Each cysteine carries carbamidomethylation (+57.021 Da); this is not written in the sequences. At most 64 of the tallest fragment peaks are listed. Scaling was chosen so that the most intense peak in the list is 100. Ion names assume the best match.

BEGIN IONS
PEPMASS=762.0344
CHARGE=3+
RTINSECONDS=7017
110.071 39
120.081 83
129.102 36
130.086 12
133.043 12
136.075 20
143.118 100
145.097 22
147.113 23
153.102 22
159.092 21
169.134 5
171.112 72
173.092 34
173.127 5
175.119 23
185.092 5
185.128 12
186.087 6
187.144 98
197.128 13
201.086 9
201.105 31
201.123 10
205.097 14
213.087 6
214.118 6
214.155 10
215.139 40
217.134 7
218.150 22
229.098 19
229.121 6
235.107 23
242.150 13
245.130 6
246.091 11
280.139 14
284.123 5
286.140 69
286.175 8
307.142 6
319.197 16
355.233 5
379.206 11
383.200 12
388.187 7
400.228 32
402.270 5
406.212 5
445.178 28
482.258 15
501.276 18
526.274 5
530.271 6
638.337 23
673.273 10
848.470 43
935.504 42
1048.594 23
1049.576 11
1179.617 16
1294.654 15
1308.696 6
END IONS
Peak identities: {"y1 +R": 175.119, "y3 +PQ": 400.228, "y4 +T": 501.276, "y5 +H": 638.337, "y7 +PI": 848.470, "y8 +S": 935.504, "y9 +L": 1048.594, "y10 +M": 1179.617, "y11 +D": 1294.654, "b2 +GL": 171.112, "b3 +D": 286.140, "y3-NH3": 383.200, "b2-H2O": 153.102, "a2": 143.118, "internal LS-CO": 173.127, "internal SP": 185.092, "internal PM-CO": 201.105, "internal LS": 201.123, "internal PM": 229.098, "internal ML": 245.130, "H immonium": 110.071, "F immonium": 120.081}
Rank 1: GLDFPMTDLDMLSPIHTPQR
Confidence: confident
Modified residues: none
Elemental formula: C100H158N26O31S2
Intensity explained: 52%
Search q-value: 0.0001
Protein: Target of myb1 membrane trafficking protein (TOM1, A0ABI7Z3R3)
Position in protein: 148-167
Protein's organism: Felis catus

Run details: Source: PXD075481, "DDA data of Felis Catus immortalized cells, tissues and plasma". Sample species: Felis catus. The sample: material: brain tissue; health: healthy. Proteolytic enzyme: trypsin. Peptides were fragmented with HCD and the spectra were recorded on Q Exactive HF.